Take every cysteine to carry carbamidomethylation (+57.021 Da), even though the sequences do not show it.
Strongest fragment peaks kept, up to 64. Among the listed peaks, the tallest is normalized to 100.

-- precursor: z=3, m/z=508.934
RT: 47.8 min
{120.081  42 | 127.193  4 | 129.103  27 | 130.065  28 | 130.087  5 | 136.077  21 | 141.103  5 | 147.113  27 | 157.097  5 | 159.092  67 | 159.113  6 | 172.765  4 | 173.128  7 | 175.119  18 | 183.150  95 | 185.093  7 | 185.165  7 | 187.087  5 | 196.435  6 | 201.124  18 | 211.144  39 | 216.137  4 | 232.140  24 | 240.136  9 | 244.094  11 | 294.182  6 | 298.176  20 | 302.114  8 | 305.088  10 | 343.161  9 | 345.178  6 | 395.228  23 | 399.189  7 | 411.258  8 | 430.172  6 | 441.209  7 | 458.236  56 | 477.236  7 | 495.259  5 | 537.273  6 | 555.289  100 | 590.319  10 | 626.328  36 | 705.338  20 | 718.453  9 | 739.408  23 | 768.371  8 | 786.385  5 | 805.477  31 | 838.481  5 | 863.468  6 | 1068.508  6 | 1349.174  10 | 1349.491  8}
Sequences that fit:
1. GTVQDWVIAPPEGR | almost certain, 99%
Modified residues: none
Matched intensity: 40%
Bonds covered: 7 of 13
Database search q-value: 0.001
Organism: Sordaria macrospora
Observed mass: 1523.780 Da
Order not shown by the fragments: G1-W6, P11-E12
Fragment ions:
- 159.092: W immonium
- 175.119: y1
- 232.140: y2
- 240.136: b3-H2O
- 343.161: internal VQD
- 430.172: internal QDW
- 441.209: y4-NH3
- 458.236: y4
- 537.273: y5-H2O
- 555.289: y5
- 626.328: y6
- 739.408: y7
- 768.371: b7-H2O
- 786.385: b7
- 838.481: y8

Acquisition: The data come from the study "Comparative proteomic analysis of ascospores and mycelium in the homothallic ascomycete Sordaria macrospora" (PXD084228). Organism of origin: Sordaria macrospora. Experimental condition: genotype: wild type; medium: SWG medium. Protease for the digest: trypsin. Acquisition details: instrument Q Exactive HF, fragmentation HCD.